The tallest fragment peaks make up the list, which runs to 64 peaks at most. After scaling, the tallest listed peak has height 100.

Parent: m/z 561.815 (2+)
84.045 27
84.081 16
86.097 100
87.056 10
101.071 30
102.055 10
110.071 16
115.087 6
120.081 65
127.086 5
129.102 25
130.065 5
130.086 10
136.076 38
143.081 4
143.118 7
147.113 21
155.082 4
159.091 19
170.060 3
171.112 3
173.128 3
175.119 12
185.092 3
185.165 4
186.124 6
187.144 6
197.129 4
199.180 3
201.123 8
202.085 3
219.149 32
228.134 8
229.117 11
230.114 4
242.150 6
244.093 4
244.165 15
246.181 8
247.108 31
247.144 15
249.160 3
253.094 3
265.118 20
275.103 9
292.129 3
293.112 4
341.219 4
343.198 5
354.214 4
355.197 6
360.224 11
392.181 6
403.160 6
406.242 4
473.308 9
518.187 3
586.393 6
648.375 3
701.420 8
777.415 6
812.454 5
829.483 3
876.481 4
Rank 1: VFVEYIQPK - secure
Share of listed intensity explained: 61%; Backbone bonds with an ion: 5 of 8; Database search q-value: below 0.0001; Order not shown by the fragments: V1-F2, Y5-Q7
Explained peaks: Imm-E-H2O 84.045; Imm-K-NH3 84.081; Imm-L/I 86.097; Imm-Q 101.071; Imm-E 102.055; Imm-F 120.081; y1-H2O 129.102; y1-NH3 130.086; Imm-Y 136.076; y1 147.113; int. VE-CO 201.123; a2 219.149; int. VE 229.117; int. IQ 242.150; y2 244.165; b2 247.144; y3-H2O 354.214; y3-NH3 355.197; int. VEY 392.181; y5 648.375; y6 777.415; y7 876.481
Apparently also in the isolation window: EYQDLLNVK (2+), giving y2 246.181; b2 293.112; y3 360.224; y4 473.308; y5 586.393; y6 701.420; y7 829.483

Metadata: Sample organism: Homo sapiens. The study examines how stable lentiviral overexpression of HDAC5 changes the proteome of four urothelial carcinoma cell lines (RT112, VM-Cub-1, SW1710, UM-UC-3), each compared with its vector-only control. A benign immortalized urothelial cell line (HBLAK) with vector only was included as a non-cancerous reference. Sample details: strain: UM-UC-3; material: cultured cells; genotype: HDAC5 overexpression (lentiviral); health: urothelial carcinoma; medium: DMEM GlutaMAX with 10% fetal calf serum. Proteins were digested with trypsin. The peptide ions were fragmented by HCD; the mass spectrometer was Q Exactive.